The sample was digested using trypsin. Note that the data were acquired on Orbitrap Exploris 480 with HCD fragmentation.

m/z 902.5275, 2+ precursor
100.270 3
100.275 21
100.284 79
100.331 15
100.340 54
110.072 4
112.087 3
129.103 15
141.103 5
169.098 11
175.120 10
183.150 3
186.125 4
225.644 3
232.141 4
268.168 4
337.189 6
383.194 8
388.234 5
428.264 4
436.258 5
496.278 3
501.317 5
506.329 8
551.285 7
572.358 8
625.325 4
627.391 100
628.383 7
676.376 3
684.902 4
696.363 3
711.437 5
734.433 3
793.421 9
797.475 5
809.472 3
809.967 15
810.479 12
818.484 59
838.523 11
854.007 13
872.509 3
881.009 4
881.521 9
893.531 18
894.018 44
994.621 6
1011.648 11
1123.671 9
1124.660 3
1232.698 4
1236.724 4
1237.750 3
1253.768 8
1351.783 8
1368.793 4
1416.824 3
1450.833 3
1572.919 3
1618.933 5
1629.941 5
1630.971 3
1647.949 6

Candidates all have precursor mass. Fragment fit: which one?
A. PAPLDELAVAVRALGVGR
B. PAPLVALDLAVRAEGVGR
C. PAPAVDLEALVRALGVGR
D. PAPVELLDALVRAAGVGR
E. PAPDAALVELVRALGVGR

Choose C, PAPAVDLEALVRALGVGR. b and y ions that find a matching peak: 12 for A, 9 for B, 23 for C, 9 for D and 12 for E.

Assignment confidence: confident, 99%
Interpreted peaks: 627.391 (y12++) | 818.484 (y16++) | 894.018 (precursor-NH3++) | 893.531 (precursor-H2O++) | 809.967 (y16-NH3++) | 854.007 (y17++) | 1011.648 (y10+) | 169.098 (b2+) | 175.120 (y1+) | 1123.671 (y11-NH3+) | 793.421 (b8+) | 1351.783 (y13-NH3+) | 572.358 (y6+) | 1253.768 (y12+) | 383.194 (internal PAVD) | 506.329 (y10++) | 551.285 (b6+) | 994.621 (y10-NH3+) | 337.189 (b4+) | 141.103 (a2+) | 711.437 (y7-NH3+) | 1629.941 (b17+) | 388.234 (y4+) | 436.258 (b5+) | 501.317 (y5+) | 1618.933 (y16-NH3+) | 625.325 (internal PAVDLE) | 1232.698 (b12+) | 232.141 (y2+) | 1368.793 (y13+) | 268.168 (internal PAV) | 684.902 (y13++) | 1416.824 (b14+) | 496.278 (internal PAVDL) | 1450.833 (y14-NH3+) | 112.087 (imm. R-NH3) | 809.472 (y16-H2O++) | 734.433 (y14++) | 1572.919 (b16+)